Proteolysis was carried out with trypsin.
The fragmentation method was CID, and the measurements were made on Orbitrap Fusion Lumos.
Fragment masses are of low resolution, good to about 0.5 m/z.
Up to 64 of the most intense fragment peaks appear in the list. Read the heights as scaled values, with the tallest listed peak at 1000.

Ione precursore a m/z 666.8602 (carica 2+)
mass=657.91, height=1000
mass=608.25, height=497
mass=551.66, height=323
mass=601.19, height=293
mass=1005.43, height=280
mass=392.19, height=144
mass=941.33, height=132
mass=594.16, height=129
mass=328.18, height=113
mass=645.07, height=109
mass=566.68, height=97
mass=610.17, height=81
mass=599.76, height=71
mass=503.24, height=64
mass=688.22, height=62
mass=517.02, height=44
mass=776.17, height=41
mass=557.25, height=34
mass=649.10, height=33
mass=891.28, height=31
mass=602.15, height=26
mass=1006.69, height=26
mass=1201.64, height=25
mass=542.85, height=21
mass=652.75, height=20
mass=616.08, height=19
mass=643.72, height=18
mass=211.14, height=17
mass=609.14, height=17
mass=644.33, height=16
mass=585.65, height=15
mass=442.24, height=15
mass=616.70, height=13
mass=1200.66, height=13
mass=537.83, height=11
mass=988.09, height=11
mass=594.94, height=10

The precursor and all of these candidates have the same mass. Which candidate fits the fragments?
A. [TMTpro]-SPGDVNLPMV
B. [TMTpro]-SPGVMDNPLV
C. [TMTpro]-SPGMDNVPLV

The peptide is [TMTpro]-SPGVMDNPLV (B). Count of matched b and y ions: 2 for A, 10 for B and 4 for C.

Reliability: 0.99
Fragment matches: 328.18 (y(3)), 392.19 (b(1)), 442.24 (y(4)), 557.25 (y(5)), 645.07 (b(4)), 657.91 (p-H2O++), 688.22 (y(6)), 776.17 (b(5)), 891.28 (b(6)), 941.33 (y(9)), 1005.43 (b(7))